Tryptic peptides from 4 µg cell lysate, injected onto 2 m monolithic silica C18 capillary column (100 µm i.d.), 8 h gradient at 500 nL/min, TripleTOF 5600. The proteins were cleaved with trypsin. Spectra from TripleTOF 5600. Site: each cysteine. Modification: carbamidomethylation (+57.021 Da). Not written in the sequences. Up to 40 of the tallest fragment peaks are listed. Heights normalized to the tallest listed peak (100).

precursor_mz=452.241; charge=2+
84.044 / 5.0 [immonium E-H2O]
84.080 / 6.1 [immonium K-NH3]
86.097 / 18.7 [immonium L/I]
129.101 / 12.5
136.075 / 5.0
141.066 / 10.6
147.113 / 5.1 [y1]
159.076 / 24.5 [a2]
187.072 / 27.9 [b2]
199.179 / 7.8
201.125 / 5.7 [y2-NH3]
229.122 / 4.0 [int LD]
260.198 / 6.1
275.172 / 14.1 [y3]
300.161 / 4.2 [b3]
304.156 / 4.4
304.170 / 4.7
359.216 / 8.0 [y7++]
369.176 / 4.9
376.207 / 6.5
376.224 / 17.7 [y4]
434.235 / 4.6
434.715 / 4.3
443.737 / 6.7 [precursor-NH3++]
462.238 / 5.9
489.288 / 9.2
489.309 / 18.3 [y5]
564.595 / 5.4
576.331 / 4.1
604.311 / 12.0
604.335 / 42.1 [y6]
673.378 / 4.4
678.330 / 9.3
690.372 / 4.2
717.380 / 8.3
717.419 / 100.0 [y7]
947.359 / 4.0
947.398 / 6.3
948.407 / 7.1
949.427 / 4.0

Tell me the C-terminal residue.
Residue: lysine (K).

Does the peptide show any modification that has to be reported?
No modifications to list.

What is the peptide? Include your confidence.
{"GELDLTGAK": "99%"}